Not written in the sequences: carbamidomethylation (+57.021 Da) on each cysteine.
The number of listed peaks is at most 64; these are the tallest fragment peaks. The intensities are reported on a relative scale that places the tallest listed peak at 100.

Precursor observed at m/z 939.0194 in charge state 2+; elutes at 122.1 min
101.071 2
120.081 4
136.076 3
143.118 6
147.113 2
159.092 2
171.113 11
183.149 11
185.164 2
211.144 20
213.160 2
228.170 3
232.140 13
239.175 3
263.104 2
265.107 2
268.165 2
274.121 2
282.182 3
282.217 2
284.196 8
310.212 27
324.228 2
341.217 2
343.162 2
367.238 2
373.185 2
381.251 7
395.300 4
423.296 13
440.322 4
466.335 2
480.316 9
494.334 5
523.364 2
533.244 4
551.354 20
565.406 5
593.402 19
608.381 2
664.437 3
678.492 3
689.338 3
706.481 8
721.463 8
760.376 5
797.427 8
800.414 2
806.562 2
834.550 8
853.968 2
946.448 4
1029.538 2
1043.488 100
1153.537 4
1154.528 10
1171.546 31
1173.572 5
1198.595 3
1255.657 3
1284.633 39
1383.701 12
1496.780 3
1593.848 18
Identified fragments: 232.140 (y2 +GR); 533.244 (y4 +WD); 689.338 (y6 +GV); 760.376 (y7 +A); 946.448 (y9 +GE); 1043.488 (y10 +P); 1171.546 (y11 +Q); 1284.633 (y12 +L); 1383.701 (y13 +V); 1496.780 (y14 +L); 1593.848 (y15 +P); 797.427 (y15 2+); 853.968 (y16 2+ +L); 171.113 (b2 +GI); 284.196 (b3 +L); 381.251 (b4 +P); 494.334 (b5 +L); 593.402 (b6 +V); 706.481 (b7 +L); 834.550 (b8 +Q); 1153.537 (y11-H2O); 1154.528 (y11-NH3); 143.118 (a2); 466.335 (a5); 565.406 (a6); 678.492 (a7); 183.149 (int. LP-CO); 185.164 (int. LV-CO); 211.144 (int. LP); 213.160 (int. LV); 310.212 (int. PLV); 324.228 (int. ILP); 341.217 (int. VLQ); 423.296 (int. LPLV); 551.354 (int. PLVLQ); 101.071 (Q immonium); 159.092 (W immonium)
Possible sequences:
1. GILPLVLQPGEAGVWDGR - near certain, 99%
Molecular formula: C86H137N23O24
Calculated mass: 1876.0207 Da
Precursor mass error: +1.9 ppm
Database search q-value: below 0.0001
Stretches of unproven order: G1-I2, G10-E11, G13-V14, W15-D16, G17-R18

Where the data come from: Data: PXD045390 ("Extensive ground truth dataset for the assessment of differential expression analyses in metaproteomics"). Proteolysis: trypsin. Setup: Orbitrap Exploris 480, HCD.